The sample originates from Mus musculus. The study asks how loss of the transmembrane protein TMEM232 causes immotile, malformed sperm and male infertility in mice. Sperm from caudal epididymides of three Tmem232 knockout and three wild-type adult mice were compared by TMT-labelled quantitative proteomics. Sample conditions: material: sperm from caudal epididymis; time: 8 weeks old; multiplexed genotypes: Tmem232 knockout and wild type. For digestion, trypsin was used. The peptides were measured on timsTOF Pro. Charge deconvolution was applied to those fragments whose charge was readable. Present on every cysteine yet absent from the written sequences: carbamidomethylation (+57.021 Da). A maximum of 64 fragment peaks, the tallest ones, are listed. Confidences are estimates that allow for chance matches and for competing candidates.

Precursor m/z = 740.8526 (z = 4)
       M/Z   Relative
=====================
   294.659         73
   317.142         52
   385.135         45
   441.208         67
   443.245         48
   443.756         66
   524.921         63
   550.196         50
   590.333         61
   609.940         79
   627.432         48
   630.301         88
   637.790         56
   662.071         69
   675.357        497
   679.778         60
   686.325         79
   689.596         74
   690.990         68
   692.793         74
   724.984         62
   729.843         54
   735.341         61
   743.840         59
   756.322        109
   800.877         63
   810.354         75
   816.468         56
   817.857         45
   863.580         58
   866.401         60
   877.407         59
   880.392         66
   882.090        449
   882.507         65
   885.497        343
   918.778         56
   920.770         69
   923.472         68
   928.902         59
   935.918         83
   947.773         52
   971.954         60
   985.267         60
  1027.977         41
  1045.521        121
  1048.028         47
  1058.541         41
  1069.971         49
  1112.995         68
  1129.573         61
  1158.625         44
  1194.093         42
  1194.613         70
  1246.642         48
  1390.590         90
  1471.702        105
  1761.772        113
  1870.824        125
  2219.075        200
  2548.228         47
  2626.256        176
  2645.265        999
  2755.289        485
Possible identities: {"STQPCEYYFRVFHSLCPISWVQR": 0.90}
Error: -2.9 ppm; Backbone bonds with an ion: 9 of 22; From protein: Cytochrome c oxidase subunit 6B2 (Cox6b2, Q80ZN9); Residues: 52-74; Protein's organism: Mus musculus; Measured neutral mass: 2959.381 Da; Order taken from the database: S1-Q3, P4-C5, Y8-S14, S19-R23
Identified fragments:
| m/z | ion |
|---|---|
| 675.357 | y5 |
| 885.497 | y7 |
| 443.245 | y7++ |
| 1045.521 | y8 |
| 1158.625 | y9 |
| 1048.028 | y16++ |
| 1129.573 | y17++ |
| 1194.093 | y18++ |
| 882.090 | y20+++ |
| 317.142 | b3 |
| 724.984 | b17+++ |
| 2626.256 | y20-H2O |
| 2755.289 | y21-NH3 |
| 550.196 | int. PCEY |
| 630.301 | int. YYFR |